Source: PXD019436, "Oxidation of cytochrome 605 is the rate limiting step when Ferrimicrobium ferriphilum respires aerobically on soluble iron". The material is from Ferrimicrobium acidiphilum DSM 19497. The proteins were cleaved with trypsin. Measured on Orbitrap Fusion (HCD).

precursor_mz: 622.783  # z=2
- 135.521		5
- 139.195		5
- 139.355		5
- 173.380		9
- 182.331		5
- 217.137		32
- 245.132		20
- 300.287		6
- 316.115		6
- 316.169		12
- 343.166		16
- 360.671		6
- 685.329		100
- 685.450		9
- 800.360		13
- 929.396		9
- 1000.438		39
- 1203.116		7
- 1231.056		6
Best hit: MLAEDPPNSDR
Match confidence: 0.90
Modified residues: none
Elemental formula: C50H81N15O20S
Monoisotopic mass: 1243.5503 Da
Bonds covered: 4 of 10
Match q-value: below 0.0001
Taxon: Ferrimicrobium acidiphilum
Measured neutral mass: 1243.551 Da
Labelled peaks: 685.329: y6; 343.166: y6 2+; 800.360: y7; 929.396: y8; 1000.438: y9; 245.132: b2; 316.169: b3; 217.137: a2; 316.115: internal AED